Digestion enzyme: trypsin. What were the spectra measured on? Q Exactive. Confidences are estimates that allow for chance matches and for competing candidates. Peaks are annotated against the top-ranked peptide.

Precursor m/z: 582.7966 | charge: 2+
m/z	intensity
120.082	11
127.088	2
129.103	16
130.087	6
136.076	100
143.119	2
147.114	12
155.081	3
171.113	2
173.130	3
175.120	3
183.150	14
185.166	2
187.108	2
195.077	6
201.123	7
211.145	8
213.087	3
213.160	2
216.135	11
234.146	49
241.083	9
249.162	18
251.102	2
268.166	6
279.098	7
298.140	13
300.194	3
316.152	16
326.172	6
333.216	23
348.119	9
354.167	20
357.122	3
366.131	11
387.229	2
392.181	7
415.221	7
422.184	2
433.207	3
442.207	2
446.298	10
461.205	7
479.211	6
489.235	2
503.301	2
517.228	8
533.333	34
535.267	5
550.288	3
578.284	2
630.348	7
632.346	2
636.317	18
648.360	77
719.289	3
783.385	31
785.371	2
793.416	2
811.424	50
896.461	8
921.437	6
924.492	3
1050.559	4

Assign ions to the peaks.
y1 at 147.114; y2 at 234.146; y3 at 333.216; y4 at 446.298; y5 at 533.333; y6 at 648.360; y7 at 811.424; y8 at 924.492; b2 at 241.083; b3 at 354.167; b4 at 517.228; b6 at 719.289; y1-H2O at 129.103; y1-NH3 at 130.087; y2-H2O at 216.135; y6-H2O at 630.348; y7-H2O at 793.416; a2 at 213.087; a3 at 326.172; a4 at 489.235; internal-SL-CO at 173.130; internal-LV-CO at 185.166; internal-VS at 187.108; internal-SL at 201.123; internal-LV at 213.160; internal-YD-CO at 251.102; internal-YD at 279.098; internal-DSL-H2O at 298.140; internal-SLV at 300.194; internal-DSL at 316.152; internal-YDS-H2O at 348.119; internal-YDS at 366.131; internal-LYD at 392.181; internal-DSLV at 415.221; immonium Y at 136.076

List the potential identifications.
1. [-17.0265]-QELYDSLVSK (prob. 99%)

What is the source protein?
Aspartate aminotransferase, chloroplastic (ASP5, P46248), residues 375 to 384; it is shared, with other genes numbering 3.